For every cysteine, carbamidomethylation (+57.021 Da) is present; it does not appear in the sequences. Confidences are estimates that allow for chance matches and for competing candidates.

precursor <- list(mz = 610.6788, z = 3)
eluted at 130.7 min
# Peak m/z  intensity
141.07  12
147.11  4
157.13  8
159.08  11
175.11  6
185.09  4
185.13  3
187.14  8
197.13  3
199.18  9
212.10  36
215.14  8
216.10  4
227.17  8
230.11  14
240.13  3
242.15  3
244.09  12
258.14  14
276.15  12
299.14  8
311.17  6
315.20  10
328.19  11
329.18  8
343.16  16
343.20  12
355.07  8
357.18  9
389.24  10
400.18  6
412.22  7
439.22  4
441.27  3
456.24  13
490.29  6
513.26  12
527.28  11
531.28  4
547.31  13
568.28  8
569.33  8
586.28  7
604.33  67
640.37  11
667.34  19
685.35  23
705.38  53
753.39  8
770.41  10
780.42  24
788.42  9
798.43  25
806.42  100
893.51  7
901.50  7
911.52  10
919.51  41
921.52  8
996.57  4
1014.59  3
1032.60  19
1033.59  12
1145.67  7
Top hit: GTAIQDVIIITTGGTIEK
Estimated probability: 0.99
Modified residues: none; Precursor error: -0.0 ppm; Bond coverage: 15 of 17; Protein match: Asparaginase (B9G79_01410, A0A1Z3N4B1); Protein positions: 2-19
Peak identities:
- 141.07: b2-H2O
- 147.11: y1
- 157.13: int. AI-CO
- 159.08: b2
- 185.13: int. AI
- 187.14: int. IT-CO
- 197.13: int. IT-H2O
- 199.18: int. II-CO
- 212.10: b3-H2O
- 215.14: int. IT
- 216.10: int. TGG
- 227.17: int. II
- 230.11: b3
- 242.15: int. IQ
- 244.09: int. QD
- 258.14: y2-H2O
- 276.15: y2
- 315.20: a4
- 328.19: int. DVI
- 329.18: int. GGTI
- 343.16: int. QDV
- 343.20: b4
- 357.18: int. IQD
- 389.24: y3
- 441.27: int. DVII
- 490.29: y4
- 547.31: y5
- 568.28: b6-H2O
- 586.28: b6
- 604.33: y6
- 667.34: b7-H2O
- 685.35: b7
- 705.38: y7
- 780.42: b8-H2O
- 788.42: y8-H2O
- 798.43: b8
- 806.42: y8
- 893.51: b9-H2O
- 901.50: y9-H2O
- 911.52: b9
- 919.51: y9
- 1014.59: y10-H2O
- 1032.60: y10
- 1145.67: y11

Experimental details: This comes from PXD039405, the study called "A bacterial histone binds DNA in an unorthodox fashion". Digestion of the proteins employed trypsin. Note that fragmentation was by HCD.